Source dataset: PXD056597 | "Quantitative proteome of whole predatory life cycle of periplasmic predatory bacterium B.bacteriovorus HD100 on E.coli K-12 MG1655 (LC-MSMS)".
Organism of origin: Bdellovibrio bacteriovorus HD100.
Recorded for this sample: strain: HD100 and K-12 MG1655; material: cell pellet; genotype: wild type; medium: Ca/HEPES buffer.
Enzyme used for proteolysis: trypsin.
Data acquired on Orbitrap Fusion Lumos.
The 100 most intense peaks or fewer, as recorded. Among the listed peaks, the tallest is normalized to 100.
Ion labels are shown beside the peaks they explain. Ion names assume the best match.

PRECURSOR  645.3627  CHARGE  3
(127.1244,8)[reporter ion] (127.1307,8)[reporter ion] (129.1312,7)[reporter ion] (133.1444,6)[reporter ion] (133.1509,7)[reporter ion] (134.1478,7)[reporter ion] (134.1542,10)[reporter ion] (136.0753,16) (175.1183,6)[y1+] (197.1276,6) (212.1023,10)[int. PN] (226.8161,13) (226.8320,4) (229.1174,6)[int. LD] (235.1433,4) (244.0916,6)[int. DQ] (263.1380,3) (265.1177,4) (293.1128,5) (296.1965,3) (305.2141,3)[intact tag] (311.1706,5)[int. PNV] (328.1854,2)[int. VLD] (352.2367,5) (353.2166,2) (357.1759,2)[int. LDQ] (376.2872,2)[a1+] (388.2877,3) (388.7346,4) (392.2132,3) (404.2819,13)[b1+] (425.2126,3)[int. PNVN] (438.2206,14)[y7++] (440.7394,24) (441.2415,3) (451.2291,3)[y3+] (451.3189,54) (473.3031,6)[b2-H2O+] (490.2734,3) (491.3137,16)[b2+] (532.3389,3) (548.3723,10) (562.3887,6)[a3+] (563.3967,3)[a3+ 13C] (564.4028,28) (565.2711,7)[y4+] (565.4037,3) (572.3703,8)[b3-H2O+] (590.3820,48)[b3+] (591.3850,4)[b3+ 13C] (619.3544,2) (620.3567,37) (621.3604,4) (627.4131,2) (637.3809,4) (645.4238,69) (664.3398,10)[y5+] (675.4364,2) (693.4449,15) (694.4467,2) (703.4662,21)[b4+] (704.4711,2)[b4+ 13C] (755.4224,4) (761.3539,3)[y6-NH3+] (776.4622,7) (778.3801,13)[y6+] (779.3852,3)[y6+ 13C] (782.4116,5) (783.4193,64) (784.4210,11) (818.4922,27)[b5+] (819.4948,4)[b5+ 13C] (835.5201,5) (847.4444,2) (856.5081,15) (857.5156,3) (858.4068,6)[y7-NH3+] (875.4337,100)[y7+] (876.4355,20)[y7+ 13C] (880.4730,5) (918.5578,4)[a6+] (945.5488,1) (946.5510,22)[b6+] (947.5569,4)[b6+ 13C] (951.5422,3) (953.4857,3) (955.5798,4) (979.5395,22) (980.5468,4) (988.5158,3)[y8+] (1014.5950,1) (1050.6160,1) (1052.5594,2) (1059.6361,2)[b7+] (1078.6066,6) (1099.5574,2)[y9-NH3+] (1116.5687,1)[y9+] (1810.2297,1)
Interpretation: (+304.21)-VSVLDQIPNVNFER
Estimated confidence: near certain, 99%
Molecular formula: C80[13C]7H141N21[15N]2O26; Calculated monoisotopic mass: 1933.0594 Da; Precursor mass error: +3.6 ppm; Bonds covered: 12 of 13; Protein match: Putative type 4 fimbrial biogenesis protein PilM (pilM, Q6MMP1); Organism: Bdellovibrio bacteriovorus; Observed mass: 1933.066 Da